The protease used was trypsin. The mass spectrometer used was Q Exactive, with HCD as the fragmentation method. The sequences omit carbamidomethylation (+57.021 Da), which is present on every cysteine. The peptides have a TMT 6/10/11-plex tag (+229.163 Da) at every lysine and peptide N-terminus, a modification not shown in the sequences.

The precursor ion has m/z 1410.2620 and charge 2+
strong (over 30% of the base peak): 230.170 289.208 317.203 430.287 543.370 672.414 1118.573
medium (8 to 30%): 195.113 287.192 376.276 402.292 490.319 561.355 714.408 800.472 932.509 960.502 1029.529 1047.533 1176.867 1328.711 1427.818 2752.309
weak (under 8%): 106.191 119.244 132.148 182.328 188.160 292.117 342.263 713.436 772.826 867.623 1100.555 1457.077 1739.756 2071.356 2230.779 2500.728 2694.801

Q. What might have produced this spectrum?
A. SLIEQCSAPLPPSIFM[+15.9949]ELANK
Reliability: confident, 99%

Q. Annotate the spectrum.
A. 230.170: intact tag; 430.287: b2; 317.203: b1; 543.370: b3; 672.414: b4; 289.208: a1; 1118.573: b8; 800.472: b5; 376.276: y1; 561.355: y3; 402.292: a2; 490.319: y2; 960.502: b6; 195.113: internal PP; 1047.533: b7; 1427.818: y11-CH4SO; 932.509: y6-H2O; 1328.711: b10; 1029.529: b7-H2O; 1100.555: b8-H2O

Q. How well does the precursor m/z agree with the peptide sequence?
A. The error is +2.8 ppm, given a calculated m/z of 1410.2580.

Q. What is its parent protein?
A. Farnesyl pyrophosphate synthase (Fdps, Q920E5), residues 327 to 347.

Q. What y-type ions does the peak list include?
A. y1, y2 and y3.